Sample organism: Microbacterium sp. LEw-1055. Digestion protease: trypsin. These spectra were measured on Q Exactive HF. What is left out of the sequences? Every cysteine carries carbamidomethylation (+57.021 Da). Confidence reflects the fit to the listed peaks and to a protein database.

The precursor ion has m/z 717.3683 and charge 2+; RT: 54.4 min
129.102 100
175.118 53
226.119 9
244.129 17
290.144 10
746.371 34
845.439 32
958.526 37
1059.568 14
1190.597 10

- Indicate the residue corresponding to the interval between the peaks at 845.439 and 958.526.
  The residue mass of leucine or isoleucine (L/I) is 113.084, which matches the gap of 113.087.

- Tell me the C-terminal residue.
  Arginine, written R.

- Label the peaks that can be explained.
  175.118 y1 +R; 290.144 y2 +D; 746.371 y6; 845.439 y7 +V; 958.526 y8 +I; 1059.568 y9 +T; 244.129 internal DK

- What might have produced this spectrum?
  {"MDKTIVVEVEDR": 0.99}

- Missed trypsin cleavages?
  1 skipped, after K3.

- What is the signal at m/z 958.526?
  m/z 958.526 is y8: the last 8 residues (IVVEVEDR), charge 1+.